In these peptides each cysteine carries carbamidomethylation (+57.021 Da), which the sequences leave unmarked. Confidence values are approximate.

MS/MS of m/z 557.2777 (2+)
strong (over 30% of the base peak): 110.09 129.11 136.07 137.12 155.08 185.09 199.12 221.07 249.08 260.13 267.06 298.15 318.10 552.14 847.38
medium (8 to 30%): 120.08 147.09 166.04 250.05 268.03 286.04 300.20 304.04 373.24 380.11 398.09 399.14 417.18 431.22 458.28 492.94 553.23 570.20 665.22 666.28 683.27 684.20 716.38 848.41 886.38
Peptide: EHMGDILYK(+8.01)
Probability: 99%
Other contenders: -
Formula: C43[13C]6H76N10[15N]2O15S
Intensity explained: 63%
Bond coverage: 7 of 8
Species: Homo sapiens
Precursor neutral mass: 1112.541 Da
Order not fixed by the main ion series: G4-D5
Interpreted peaks: 110.09: imm H | 136.07: imm Y | 137.12: y1-H2O | 155.08: y1 | 249.08: b2-H2O | 267.06: b2 | 300.20: y2-H2O | 318.10: y2 | 380.11: b3-H2O | 398.09: b3 | 431.22: y3 | 492.94: y8 2+ | 552.14: b5-H2O | 553.23: b5-H2O iso1 | 570.20: b5 | 665.22: b6-H2O | 683.27: b6 | 716.38: y6 | 847.38: y7 | 848.41: y7 iso1

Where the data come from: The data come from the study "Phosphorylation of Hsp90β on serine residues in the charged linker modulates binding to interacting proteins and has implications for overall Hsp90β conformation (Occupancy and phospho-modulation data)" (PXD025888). Derived from Homo sapiens. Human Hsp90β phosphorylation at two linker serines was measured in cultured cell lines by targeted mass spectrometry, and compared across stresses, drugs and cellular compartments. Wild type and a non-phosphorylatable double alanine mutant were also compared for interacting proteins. What were the spectra measured on? Orbitrap Fusion. Low-resolution MS/MS; allow 0.5 m/z on fragment masses.